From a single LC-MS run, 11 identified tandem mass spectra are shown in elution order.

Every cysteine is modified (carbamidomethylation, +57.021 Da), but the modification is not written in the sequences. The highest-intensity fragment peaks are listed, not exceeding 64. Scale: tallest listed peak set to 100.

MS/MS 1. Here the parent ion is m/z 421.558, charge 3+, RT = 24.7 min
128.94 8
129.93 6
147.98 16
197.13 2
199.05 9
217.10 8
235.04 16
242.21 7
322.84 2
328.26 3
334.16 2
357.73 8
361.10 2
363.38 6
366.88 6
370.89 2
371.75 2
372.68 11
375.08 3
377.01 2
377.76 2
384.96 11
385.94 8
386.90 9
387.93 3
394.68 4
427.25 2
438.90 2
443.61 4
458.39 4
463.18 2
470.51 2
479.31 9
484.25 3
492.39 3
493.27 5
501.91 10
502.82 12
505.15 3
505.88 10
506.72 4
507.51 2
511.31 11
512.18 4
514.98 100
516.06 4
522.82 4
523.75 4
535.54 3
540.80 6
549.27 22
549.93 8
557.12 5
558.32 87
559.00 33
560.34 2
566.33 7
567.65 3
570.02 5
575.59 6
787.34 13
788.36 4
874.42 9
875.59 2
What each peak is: 147.98 (y1) | 235.04 (y2) | 511.31 (y10^2) | 242.21 (b2) | 427.25 (b4) | 479.31 (b9^2) | 514.98 (b10^2) | 558.32 (b11^2) | 372.68 (b11^3) | 217.10 (y2-18) | 505.88 (b10-18^2) | 549.27 (b11-18^2)
Putative IDs:
- LKGKSKEDAASE (confidence 99%)
PTMs: none
Calculated mass: 1261.6514 Da
Matched intensity: 52%
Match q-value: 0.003

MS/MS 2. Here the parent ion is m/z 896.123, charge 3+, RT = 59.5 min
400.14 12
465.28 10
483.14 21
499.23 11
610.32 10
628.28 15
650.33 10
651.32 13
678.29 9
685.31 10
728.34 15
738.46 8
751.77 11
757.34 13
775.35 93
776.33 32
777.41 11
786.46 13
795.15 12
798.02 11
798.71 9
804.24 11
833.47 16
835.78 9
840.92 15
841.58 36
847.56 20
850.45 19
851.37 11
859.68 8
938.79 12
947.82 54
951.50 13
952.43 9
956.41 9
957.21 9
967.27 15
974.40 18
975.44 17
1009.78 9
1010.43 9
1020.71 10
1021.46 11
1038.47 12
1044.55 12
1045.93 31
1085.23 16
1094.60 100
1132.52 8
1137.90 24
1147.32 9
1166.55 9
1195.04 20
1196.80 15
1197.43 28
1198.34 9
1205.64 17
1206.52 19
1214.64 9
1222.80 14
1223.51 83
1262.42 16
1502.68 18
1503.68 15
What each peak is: 678.29 (y6) | 775.35 (y7) | 974.40 (y9) | 1132.52 (y11) | 1502.68 (y15) | 751.77 (y15^2) | 859.68 (y17^2) | 1010.43 (y20^2) | 1045.93 (y21^2) | 1137.90 (y23^2) | 1195.04 (y24^2) | 1223.51 (y25^2) | 1205.64 (b25^2) | 804.24 (b25^3) | 757.34 (y7-18) | 483.14 (b5-17) | 650.33 (b7-18) | 651.32 (b7-17) | 951.50 (b10-18) | 1038.47 (b11-18) | 1166.55 (b12-18) | 1196.80 (b25-18^2) | 850.45 (b9-18 or y17-18^2) | 947.82 (b20-18^2 or b20-17^2) | 956.41 (b20^2 or y9-18) | 776.33 (y7 M+1) | 952.43 (b10-18 M+1) | 1503.68 (y15 M+1)
Putative IDs:
- QLGNSPASITSKPATTSAAQPSSKVEE (confidence 90%)
PTMs: none
Calculated mass: 2685.3457 Da
Matched intensity: 51%
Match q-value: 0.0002

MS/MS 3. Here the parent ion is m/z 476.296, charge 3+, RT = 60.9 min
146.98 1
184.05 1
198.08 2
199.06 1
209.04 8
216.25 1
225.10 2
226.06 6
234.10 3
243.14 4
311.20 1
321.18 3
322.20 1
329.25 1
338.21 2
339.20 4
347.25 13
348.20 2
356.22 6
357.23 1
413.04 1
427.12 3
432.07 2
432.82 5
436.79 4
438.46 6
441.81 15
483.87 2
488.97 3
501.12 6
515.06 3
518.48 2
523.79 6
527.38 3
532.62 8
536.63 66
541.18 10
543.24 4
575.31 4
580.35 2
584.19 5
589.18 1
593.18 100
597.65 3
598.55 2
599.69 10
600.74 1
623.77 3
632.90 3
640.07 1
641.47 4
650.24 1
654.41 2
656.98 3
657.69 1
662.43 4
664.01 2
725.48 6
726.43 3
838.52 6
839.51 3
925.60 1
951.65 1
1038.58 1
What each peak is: 234.10 (y2) | 347.25 (y3) | 575.31 (y5) | 501.12 (y9^2) | 536.63 (y10^2) | 593.18 (y11^2) | 656.98 (y12^2) | 243.14 (b2) | 356.22 (b3) | 541.18 (b10^2) | 597.65 (b11^2) | 226.06 (b2-17) | 339.20 (b3-17) | 357.23 (b3 M+1)
Putative IDs:
- NKIAGRIVLDLSK (confidence 99%)
PTMs: none
Calculated mass: 1425.8667 Da
Matched intensity: 59%
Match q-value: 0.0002

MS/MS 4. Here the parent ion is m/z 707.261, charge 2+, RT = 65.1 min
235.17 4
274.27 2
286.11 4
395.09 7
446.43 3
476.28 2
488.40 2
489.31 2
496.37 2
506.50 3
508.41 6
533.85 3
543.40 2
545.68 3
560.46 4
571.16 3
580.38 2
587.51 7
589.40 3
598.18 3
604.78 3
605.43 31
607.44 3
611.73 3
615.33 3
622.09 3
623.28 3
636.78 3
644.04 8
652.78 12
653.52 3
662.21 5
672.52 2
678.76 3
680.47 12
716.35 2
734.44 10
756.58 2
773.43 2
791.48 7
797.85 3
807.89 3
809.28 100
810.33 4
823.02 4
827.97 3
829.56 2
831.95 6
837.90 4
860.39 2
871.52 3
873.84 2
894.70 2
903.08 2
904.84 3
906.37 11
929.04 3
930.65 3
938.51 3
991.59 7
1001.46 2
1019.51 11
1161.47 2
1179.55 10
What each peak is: 235.17 (y2) | 395.09 (y3) | 508.41 (y4) | 680.47 (y6) | 809.28 (y7) | 938.51 (y8) | 476.28 (b4) | 605.43 (b5) | 734.44 (b6) | 906.37 (b8) | 1019.51 (b9) | 1179.55 (b10) | 716.35 (b6-18) | 773.43 (b7-18) | 1001.46 (b9-18) | 1161.47 (b10-18) | 810.33 (y7 M+1)
Putative IDs:
- VDCTEEGDLCSE (confidence 99%)
PTMs: only the fixed ones
Calculated mass: 1412.5072 Da
Matched intensity: 57%
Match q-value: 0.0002

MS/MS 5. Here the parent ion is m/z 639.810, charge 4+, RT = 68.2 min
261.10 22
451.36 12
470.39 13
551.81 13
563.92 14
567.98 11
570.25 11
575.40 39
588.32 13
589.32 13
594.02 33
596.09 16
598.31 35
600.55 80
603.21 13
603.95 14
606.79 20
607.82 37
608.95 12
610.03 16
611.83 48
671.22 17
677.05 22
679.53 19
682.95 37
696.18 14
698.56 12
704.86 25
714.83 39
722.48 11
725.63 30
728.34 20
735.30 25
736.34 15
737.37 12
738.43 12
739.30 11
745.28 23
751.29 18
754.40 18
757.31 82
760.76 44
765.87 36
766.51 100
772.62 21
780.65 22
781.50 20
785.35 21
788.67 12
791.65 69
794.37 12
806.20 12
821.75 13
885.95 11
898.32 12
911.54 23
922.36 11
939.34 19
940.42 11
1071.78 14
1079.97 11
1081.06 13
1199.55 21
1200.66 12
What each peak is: 261.10 (y2) | 598.31 (y5) | 735.30 (y6) | 898.32 (y7) | 551.81 (y9^2) | 1199.55 (y10) | 600.55 (y10^2) | 725.63 (y12^2) | 679.53 (b12^2) | 728.34 (b13^2) | 911.54 (b16^2) | 682.95 (b18^3) | 1079.97 (b19^2) | 570.25 (b6-17) | 736.34 (y6 M+1) | 1200.66 (y10 M+1)
Putative IDs:
- NAGTKDKTYQSYPGFYHSLHIE (confidence 90%)
PTMs: none
Calculated mass: 2555.2081 Da
Matched intensity: 26%
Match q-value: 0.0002

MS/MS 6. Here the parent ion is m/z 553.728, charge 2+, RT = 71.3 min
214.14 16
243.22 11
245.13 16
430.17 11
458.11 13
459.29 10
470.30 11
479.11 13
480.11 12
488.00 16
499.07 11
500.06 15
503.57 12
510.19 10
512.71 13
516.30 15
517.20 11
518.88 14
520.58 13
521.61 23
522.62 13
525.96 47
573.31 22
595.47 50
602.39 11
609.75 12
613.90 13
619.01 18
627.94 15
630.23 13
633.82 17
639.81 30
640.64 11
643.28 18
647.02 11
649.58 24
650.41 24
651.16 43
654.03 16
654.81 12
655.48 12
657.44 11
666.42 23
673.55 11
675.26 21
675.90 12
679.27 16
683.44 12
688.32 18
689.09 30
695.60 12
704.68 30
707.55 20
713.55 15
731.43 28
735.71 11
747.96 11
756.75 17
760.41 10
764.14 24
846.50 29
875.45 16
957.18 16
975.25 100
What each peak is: 214.14 (b2) | 458.11 (b4) | 573.31 (b5) | 630.23 (b6) | 731.43 (b7) | 846.50 (b8) | 975.25 (b9) | 243.22 (y2-18)
Putative IDs:
- NVEDDGTDEL (confidence 99%)
PTMs: none
Calculated mass: 1105.4411 Da
Matched intensity: 19%
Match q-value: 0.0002

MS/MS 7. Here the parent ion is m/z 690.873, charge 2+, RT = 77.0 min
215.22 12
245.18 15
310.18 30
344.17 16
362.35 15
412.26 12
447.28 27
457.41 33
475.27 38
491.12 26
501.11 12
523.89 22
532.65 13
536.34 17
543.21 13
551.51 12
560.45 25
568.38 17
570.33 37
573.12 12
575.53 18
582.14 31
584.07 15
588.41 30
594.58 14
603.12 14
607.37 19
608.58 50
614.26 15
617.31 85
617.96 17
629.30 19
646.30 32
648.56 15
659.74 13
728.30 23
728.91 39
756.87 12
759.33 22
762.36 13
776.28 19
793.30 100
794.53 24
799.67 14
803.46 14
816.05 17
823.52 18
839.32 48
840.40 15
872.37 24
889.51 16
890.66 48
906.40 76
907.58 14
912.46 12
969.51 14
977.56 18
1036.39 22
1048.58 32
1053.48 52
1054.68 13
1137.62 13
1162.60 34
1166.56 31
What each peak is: 491.12 (y5) | 793.30 (y8) | 906.40 (y9) | 1053.48 (y10) | 1166.56 (y11) | 215.22 (b2) | 475.27 (b4) | 588.41 (b5) | 803.46 (b7) | 977.56 (b9) | 1048.58 (b10) | 1162.60 (b11) | 617.31 (b12^2) | 776.28 (y8-17) | 310.18 (b3-18) | 570.33 (b5-18) | 447.28 (a4) | 907.58 (y9 M+1) | 1054.68 (y10 M+1)
Putative IDs:
- ITLFIKSSSANAE (confidence 99%)
PTMs: none
Calculated mass: 1379.7296 Da
Matched intensity: 43%
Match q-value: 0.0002

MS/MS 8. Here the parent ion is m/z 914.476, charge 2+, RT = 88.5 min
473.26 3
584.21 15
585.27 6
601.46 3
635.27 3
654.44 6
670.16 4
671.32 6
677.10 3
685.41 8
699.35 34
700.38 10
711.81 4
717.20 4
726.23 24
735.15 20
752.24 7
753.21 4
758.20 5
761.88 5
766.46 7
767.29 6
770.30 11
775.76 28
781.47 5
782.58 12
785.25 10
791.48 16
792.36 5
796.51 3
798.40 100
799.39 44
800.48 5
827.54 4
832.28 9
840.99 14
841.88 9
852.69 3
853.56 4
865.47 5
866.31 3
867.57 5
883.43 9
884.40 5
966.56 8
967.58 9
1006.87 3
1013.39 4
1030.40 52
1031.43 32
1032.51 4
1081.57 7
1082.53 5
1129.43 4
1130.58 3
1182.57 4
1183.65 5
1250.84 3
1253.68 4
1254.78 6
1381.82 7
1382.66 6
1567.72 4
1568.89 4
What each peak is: 1030.40 (y10) | 1129.43 (y11) | 584.21 (b5) | 699.35 (b6) | 798.40 (b7) | 966.56 (b9) | 1081.57 (b10) | 1182.57 (b11) | 1253.68 (b12) | 1381.82 (b13) | 735.15 (b14^2) | 1567.72 (b15) | 840.99 (b16^2) | 1013.39 (y10-17) | 781.47 (b7-17) | 671.32 (a6) | 770.30 (a7) | 867.57 (a8) | 585.27 (b5 M+1) | 700.38 (b6 M+1) | 799.39 (b7 M+1) | 1031.43 (y10 M+1) | 1082.53 (b10 M+1) | 1130.58 (y11 M+1) | 1382.66 (b13 M+1) | 1568.89 (b15 M+1)
Putative IDs:
- LRNSLDVPADTAQSVLE (confidence 99%)
PTMs: none
Calculated mass: 1826.9374 Da
Matched intensity: 62%
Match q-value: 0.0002

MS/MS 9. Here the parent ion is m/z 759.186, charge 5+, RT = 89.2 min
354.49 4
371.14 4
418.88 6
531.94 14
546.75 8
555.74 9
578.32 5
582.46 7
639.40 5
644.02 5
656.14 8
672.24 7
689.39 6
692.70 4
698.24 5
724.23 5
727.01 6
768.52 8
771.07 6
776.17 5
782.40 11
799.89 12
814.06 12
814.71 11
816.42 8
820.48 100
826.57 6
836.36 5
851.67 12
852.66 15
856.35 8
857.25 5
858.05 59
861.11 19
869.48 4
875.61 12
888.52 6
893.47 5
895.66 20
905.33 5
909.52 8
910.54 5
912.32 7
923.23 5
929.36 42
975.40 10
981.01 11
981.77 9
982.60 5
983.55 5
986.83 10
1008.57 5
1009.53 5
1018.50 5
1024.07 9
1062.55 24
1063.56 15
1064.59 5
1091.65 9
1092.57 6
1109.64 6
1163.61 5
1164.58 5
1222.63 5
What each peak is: 836.36 (y6) | 1062.55 (y8) | 531.94 (y8^2) | 1163.61 (y9) | 981.01 (y25^3) | 724.23 (b6) | 852.66 (b7) | 909.52 (b8) | 1008.57 (b9) | 1109.64 (b10) | 555.74 (b10^2) | 1222.63 (b11) | 895.66 (b16^2) | 689.39 (y5-18) | 1091.65 (b10-18) | 910.54 (b8 M+1) | 1063.56 (y8 M+1)
Putative IDs:
- [-17.0265]-QIECPLKGVTLLNSPRYNKDTAFTPEERQKFE (confidence 90%)
PTMs: cyclisation to pyroglutamate on the N-terminus
Calculated mass: 3790.8989 Da
Matched intensity: 24%
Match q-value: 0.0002

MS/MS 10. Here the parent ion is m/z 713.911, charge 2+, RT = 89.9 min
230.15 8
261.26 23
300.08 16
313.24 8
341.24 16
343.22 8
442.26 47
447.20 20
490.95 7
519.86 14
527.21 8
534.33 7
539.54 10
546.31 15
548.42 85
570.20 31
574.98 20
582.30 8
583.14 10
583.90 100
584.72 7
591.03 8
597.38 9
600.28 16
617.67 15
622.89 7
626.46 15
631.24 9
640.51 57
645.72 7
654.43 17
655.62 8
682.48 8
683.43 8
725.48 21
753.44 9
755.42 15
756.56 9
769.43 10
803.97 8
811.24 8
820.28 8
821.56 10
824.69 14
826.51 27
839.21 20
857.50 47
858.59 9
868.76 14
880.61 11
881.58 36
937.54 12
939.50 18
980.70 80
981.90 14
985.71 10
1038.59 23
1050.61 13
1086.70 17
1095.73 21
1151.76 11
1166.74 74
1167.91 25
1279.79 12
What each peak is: 261.26 (y2) | 447.20 (y4) | 546.31 (y5) | 857.50 (y8) | 985.71 (y9) | 1086.70 (y10) | 341.24 (b4) | 442.26 (b5) | 570.20 (b6) | 881.58 (b9) | 980.70 (b10) | 490.95 (b10^2) | 1095.73 (b11) | 548.42 (b11^2) | 1166.74 (b12) | 583.90 (b12^2) | 1279.79 (b13) | 640.51 (b13^2) | 313.24 (a4) | 858.59 (y8 M+1) | 1167.91 (b12 M+1)
Putative IDs:
- GAVITKPTLVDALE (confidence 99%)
PTMs: none
Calculated mass: 1425.8079 Da
Matched intensity: 59%
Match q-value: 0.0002

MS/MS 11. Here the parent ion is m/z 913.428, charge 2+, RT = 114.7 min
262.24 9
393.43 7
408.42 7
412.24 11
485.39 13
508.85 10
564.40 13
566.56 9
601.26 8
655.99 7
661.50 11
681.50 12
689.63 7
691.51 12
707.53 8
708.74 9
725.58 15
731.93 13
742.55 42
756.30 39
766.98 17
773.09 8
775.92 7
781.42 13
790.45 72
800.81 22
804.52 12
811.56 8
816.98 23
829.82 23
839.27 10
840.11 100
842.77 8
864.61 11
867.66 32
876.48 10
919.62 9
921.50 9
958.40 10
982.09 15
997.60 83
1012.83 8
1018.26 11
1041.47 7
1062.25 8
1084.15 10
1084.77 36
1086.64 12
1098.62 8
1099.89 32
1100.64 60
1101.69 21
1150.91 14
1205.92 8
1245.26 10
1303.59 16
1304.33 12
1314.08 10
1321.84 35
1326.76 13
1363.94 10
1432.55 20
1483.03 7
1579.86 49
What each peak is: 997.60 (y8) | 1084.77 (y9) | 1326.76 (y11) | 1483.03 (y13) | 742.55 (b8) | 1041.47 (b11) | 1303.59 (b13) | 1432.55 (b14) | 1579.86 (b15) | 725.58 (b8-17) | 811.56 (b9-18) | 601.26 (a7)
Putative IDs:
- AQGSGVELSPDYVEFVE (confidence 99%)
PTMs: none
Calculated mass: 1824.8418 Da
Matched intensity: 26%
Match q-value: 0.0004

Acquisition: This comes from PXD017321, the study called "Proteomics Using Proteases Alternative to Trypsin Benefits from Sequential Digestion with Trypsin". Sample organism: Schizosaccharomyces pombe OY26. Recorded for this sample: strain: oy26; material: whole cell lysate; extract: in-gel digest with GluC. The enzyme used for digestion was Glu-C. Instrument: LTQ Orbitrap Elite (fragmentation by CID). Fragment tolerance: 0.5 m/z.